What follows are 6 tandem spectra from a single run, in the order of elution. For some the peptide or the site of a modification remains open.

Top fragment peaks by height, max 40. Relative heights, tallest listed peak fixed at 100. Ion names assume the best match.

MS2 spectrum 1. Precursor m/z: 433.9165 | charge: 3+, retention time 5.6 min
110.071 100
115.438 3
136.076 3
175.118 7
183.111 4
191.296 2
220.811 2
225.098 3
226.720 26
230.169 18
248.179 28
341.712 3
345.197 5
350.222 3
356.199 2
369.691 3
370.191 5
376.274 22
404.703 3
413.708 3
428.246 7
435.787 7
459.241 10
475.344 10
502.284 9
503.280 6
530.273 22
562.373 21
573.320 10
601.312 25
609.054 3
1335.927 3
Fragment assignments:
376.274  y1 +K(+229.16)
475.344  y2 +V
562.373  y3 +S
350.222  y4++ +H
345.197  b1 +(+229.16)-D
459.241  b2 +N
530.273  b3 +A
601.312  b4 +A
369.691  b5++ +H
341.712  y4-NH3++
502.284  a3
573.320  a4
428.246  precursor-NH3+++
225.098  internal-HS
110.071  H immonium
230.169  cleaved tag
Proposed peptides:
- (+229.16)-DNAAHSVK(+229.16) 0.99

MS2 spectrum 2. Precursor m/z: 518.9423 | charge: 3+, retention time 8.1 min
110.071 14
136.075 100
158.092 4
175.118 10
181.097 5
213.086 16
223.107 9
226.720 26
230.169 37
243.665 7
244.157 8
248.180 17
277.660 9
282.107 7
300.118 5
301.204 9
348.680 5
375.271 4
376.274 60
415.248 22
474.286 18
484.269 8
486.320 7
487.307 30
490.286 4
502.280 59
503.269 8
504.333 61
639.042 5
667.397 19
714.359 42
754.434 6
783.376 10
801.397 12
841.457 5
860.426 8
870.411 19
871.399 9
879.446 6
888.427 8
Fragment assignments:
376.274  y1 +K(+229.16)
504.333  y2 +Q
667.397  y3 +Y
754.434  y4 +S
841.457  y5 +S
301.204  b1 +(+229.16)-A
415.248  b2 +N
502.280  b3 +S
714.359  b5 +PD
801.397  b6 +S
888.427  b7 +S
486.320  y2-H2O
487.307  y2-NH3
244.157  y2-NH3++
484.269  b3-H2O
783.376  b6-H2O
870.411  b7-H2O
871.399  b7-NH3
474.286  a3
860.426  a7
213.086  internal-PD
282.107  internal-SPD-H2O
300.118  internal-SPD
136.075  Y immonium
230.169  cleaved tag
Proposed peptides:
- (+229.16)-ANSPDSSYQK(+229.16) 0.99

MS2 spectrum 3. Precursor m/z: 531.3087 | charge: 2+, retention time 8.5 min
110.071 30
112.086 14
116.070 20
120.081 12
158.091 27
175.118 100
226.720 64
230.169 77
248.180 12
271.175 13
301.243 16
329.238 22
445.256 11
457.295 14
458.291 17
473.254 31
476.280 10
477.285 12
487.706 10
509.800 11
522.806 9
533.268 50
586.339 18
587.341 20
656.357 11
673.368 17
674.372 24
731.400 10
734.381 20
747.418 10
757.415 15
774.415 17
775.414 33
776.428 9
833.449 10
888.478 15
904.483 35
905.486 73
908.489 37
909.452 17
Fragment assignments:
175.118  y1 +R
476.280  y4 +STL
329.238  b1 +(+229.16)-V
457.295  b2 +Q
586.339  b3 +E
673.368  b4 +S
774.415  b5 +T
158.091  y1-NH3
271.175  y2-NH3
301.243  a1
112.086  R-NH3 immonium
230.169  cleaved tag
Proposed peptides:
- (+229.16)-VQESTLR 0.99

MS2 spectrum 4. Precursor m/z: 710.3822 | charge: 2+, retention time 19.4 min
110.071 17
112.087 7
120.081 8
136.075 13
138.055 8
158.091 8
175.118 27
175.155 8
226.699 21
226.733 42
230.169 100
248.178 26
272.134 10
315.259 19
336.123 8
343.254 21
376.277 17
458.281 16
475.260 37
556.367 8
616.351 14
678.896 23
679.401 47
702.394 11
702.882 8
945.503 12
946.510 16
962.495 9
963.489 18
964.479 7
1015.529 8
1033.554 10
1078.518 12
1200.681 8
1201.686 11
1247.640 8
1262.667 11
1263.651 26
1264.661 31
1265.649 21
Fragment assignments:
175.118  y1 +R
475.260  y4 +SVN
962.495  y9
343.254  b1 +(+229.16)-I
458.281  b2 +D
616.351  b4 +SA
945.503  b7 +LTD
158.091  y1-NH3
272.134  y2-NH3
315.259  a1
112.087  R-NH3 immonium
230.169  cleaved tag
Proposed peptides:
- (+229.16)-IDSALTDSVNR 0.99

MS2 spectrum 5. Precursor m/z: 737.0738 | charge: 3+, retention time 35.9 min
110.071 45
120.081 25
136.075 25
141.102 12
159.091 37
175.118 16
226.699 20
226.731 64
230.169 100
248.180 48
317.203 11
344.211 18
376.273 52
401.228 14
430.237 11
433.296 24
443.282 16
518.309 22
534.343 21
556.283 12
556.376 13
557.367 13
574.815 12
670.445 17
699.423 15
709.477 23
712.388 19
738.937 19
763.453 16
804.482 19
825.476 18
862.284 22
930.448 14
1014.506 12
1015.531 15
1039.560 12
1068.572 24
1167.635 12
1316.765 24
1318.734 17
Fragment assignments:
376.273  y1 +K(+229.16)
433.296  y2 +G
534.343  y3 +T
763.453  y6 +GTA
712.388  b5-H2O
1014.506  b9-H2O
1015.531  b9-NH3
230.169  cleaved tag
Proposed peptides:
- (+229.16)-AIMANAGSSLMGIGTATGK(+229.16) 0.60

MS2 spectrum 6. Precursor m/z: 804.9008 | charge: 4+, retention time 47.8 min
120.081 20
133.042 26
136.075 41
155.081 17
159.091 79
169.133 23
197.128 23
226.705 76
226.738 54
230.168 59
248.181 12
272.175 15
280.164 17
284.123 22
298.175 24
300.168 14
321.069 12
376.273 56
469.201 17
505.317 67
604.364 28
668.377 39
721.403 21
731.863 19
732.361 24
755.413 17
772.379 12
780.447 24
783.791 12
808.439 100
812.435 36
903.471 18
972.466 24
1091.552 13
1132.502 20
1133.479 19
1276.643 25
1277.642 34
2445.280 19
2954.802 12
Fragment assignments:
376.273  y1 +K(+229.16)
505.317  y2 +E
668.377  y3 +Y
755.413  y4 +S
812.435  y5 +G
972.466  y6 +C(+57.02)
1132.502  y7 +C(+57.02)
721.403  b5
808.439  b6 +S
1091.552  b9 +PGE
1276.643  b11 +GQ
780.447  a6
155.081  internal-PG
169.133  internal-VP-CO
197.128  internal-VP
272.175  internal-WI-CO
280.164  internal-PVT-H2O
284.123  internal-PGE
298.175  internal-PVT
300.168  internal-WI
321.069  internal-C(+57.02)C(+57.02)
469.201  internal-PGEGQ
120.081  F immonium
133.042  C(cam) immonium
136.075  Y immonium
159.091  W immonium
230.168  cleaved tag
1277.642  b11 isotope
Proposed peptides:
- (+229.16)-FLSSGSPGEGQWIVPVTLC(+57.02)C(+57.02)GSYEK(+229.16) 0.90

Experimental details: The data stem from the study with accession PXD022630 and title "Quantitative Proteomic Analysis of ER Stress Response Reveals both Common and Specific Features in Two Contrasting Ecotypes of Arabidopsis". This sample is of Arabidopsis thaliana origin. Sample details: material: whole seedlings. The proteins were cleaved with trypsin. Instrument: Q Exactive (fragmentation by HCD).